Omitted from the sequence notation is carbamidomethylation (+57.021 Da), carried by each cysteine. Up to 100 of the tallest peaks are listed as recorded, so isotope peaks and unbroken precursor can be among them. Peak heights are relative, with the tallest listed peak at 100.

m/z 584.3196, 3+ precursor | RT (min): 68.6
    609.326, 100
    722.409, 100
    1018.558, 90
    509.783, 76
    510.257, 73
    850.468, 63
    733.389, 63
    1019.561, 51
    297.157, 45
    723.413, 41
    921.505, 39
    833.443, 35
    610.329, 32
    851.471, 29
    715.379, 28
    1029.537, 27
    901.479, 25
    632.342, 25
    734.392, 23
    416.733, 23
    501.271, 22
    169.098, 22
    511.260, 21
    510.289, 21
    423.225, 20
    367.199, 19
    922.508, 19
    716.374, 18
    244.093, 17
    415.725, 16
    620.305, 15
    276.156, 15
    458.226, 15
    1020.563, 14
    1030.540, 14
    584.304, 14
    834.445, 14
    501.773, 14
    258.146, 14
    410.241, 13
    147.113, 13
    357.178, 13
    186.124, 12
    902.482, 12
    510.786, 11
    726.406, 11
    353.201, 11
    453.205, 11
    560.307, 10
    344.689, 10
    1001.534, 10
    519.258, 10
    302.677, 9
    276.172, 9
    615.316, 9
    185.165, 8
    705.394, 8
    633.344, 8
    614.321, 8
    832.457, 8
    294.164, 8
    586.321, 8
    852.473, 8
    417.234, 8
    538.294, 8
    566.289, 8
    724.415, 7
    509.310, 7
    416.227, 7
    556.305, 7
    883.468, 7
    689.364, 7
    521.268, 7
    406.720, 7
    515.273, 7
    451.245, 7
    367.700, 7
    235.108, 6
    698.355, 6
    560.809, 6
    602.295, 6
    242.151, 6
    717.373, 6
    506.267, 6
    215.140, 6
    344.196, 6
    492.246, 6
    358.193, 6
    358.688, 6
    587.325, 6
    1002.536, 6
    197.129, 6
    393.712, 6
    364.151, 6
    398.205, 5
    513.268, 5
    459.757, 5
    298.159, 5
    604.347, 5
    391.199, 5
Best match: FKDQLTPAQLVSFEK
Reliability: 0.99
Could also be: -
Chemical formula: C81H127N19O24
Precursor error: +3.9 ppm
Bonds covered: 13 of 14
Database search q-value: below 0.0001
Observed mass: 1749.937 Da
Order not fixed by the main ion series: F1-K2
Assigned peaks: 147.113: y1 | 276.156: y2 | 423.225: y3 | 510.257: y4 | 609.326: y5 | 722.409: y6 | 850.468: y7 | 921.505: y8 | 1018.558: y9 | 509.783: y9^2 | 560.307: y10^2 | 276.172: b2 | 391.199: b3 | 519.258: b4 | 632.342: b5 | 733.389: b6 | 367.199: b6^2 | 415.725: b7^2 | 901.479: b8 | 451.245: b8^2 | 1029.537: b9 | 515.273: b9^2 | 258.146: y2-18 | 492.246: y4-18 | 832.457: y7-18 | 833.443: y7-17 | 416.733: y7-18^2 | 1001.534: y9-17 | 501.271: y9-17^2 | 615.316: b5-17 | 715.379: b6-18 | 358.193: b6-18^2 | 358.688: b6-17^2 | 406.720: b7-18^2 | 883.468: b8-18 | 506.267: b9-18^2 | 604.347: a5 | 705.394: a6 | 169.098: int PA | 197.129: int LT-18 | 215.140: int LT | 235.108: int SF | 242.151: int QL | 244.093: int DQ | 297.157: int PAQ | 357.178: int DQL | 364.151: int SFE | 398.205: int TPAQ | 410.241: int PAQL | 458.226: int DQLT | 509.310: int PAQLV | 298.159: int PAQ+i | 367.700: b6^2+i | 416.227: b7^2+i | 417.234: y7-18^2+i | 501.773: y9-17^2+i | 510.289: y9^2+i | 510.786: y9^2+2i | 511.260: y4+i | 560.809: y10^2+i | 610.329: y5+i | 633.344: b5+i | 723.413: y6+i | 724.415: y6+2i | 734.392: b6+i | 834.445: y7-17+i | 851.471: y7+i | 852.473: y7+2i | 902.482: b8+i | 922.508: y8+i | 1002.536: y9-17+i | 1019.561: y9+i | 1020.563: y9+2i | 1030.540: b9+i

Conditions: Derived from Cricetulus griseus. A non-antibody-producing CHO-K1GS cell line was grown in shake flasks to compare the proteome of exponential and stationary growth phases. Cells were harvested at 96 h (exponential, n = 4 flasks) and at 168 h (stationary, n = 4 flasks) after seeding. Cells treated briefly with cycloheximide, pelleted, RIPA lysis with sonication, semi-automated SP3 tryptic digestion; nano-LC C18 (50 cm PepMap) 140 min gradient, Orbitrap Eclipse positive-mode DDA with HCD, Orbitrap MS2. Conditions of this sample: strain: CHO-K1GS (non-antibody producing); material: cell pellet; medium: CD FortiCHO with 4 mM L-glutamine; treatment: cycloheximide before harvest; dose: 100 µg/ml for 5 min; time: 96 h (exponential phase). Enzyme: trypsin. Tandem mass spectra were obtained on Orbitrap Eclipse by means of HCD fragmentation.